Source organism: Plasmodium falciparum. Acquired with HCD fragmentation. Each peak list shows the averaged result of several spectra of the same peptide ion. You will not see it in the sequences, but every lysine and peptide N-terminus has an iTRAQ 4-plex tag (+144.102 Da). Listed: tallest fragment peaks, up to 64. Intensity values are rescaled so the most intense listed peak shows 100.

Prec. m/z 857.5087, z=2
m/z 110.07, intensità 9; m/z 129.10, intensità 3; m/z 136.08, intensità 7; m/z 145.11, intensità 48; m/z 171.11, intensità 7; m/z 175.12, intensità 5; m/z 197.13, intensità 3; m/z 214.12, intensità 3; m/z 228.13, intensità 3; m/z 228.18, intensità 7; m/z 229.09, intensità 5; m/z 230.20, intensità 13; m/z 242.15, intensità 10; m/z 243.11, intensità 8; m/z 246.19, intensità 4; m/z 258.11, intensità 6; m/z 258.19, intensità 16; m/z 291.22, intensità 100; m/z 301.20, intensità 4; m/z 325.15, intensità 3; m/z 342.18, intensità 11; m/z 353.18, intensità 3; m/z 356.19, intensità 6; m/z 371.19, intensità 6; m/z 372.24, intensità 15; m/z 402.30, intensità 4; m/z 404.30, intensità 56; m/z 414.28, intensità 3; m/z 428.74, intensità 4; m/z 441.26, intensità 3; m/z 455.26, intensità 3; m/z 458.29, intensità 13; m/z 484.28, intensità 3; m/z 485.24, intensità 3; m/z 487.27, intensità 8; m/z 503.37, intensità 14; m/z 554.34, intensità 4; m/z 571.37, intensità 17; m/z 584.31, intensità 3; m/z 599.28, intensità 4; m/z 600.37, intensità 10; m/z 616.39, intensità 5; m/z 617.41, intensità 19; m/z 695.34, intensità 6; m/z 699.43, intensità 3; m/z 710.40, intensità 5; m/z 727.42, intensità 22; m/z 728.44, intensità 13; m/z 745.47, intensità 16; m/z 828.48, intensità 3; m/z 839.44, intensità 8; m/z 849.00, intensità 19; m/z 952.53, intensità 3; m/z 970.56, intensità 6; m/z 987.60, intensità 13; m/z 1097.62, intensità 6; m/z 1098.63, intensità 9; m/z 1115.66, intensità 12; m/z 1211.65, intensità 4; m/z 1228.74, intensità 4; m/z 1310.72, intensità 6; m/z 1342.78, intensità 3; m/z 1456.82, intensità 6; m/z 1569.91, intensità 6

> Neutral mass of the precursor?
Subtract 1.00728 from the m/z and multiply the result by 2: 1713.003 Da.

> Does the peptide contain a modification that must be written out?
Negative.

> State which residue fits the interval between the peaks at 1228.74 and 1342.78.
The spacing comes out at 114.04. That corresponds to asparagine (N), residue mass 114.04.

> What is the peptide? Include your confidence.
INNLQEIQNVIK 99%

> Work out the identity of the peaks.
145.11  cleaved tag
214.12  internal NV
228.13  internal NL
229.09  internal NN
230.20  a1
242.15  internal LQ
243.11  internal QN
258.11  internal QE
258.19  b1
291.22  y1
342.18  internal NNL
353.18  internal LQE-H2O
356.19  internal NLQ
371.19  internal LQE
372.24  b2
404.30  y2
455.26  internal IQNV
458.29  a3
484.28  internal LQEI
485.24  internal NLQE
503.37  y3
617.41  y4
699.43  a5
710.40  b5-NH3
727.42  b5
728.44  y5-NH3
745.47  y5
839.44  b6-NH3
849.00  parent-NH3++
952.53  b7-NH3
987.60  y7
1098.63  y8-NH3
1115.66  y8
1211.65  b9
1228.74  y9
1310.72  b10
1342.78  y10
1456.82  y11

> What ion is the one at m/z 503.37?
The ion at m/z 503.37 is y3, corresponding to the last 3 residues (VIK), charge 1+.

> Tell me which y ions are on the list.
y1, y2, y3, y4, y5, y7, y8, y9, y10 and y11.

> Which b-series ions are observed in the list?
b1, b2, b5, b9 and b10.